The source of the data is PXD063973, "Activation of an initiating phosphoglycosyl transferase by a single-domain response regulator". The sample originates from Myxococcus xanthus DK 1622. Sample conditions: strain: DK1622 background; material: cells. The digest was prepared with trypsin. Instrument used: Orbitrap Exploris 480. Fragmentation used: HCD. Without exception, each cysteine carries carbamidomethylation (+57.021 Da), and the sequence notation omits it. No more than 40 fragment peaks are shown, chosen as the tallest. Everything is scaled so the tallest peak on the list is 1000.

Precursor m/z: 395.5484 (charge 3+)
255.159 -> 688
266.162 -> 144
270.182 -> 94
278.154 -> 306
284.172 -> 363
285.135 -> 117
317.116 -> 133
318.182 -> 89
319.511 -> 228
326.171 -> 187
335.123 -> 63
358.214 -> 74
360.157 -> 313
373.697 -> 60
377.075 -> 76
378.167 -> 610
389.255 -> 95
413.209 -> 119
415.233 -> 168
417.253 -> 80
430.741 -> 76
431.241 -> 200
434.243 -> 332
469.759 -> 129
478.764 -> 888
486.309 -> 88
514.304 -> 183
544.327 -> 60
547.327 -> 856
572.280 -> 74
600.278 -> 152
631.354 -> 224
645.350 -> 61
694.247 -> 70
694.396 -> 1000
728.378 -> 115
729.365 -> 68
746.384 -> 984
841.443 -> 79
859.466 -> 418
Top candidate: DLPIDSLFHK, 99%
Mods: none; Calculated mass: 1183.6237 Da; Precursor error: -0.3 ppm; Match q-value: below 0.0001; Protein's organism: Myxococcus xanthus
Peaks accounted for: y2 = 284.172, y3 = 431.241, y4 = 544.327, y5 = 631.354, y6 = 746.384, y6²⁺ = 373.697, y7 = 859.466, y8²⁺ = 478.764, y8³⁺ = 319.511, b3 = 326.171, y2-H2O = 266.162, y6-H2O = 728.378, y8-H2O²⁺ = 469.759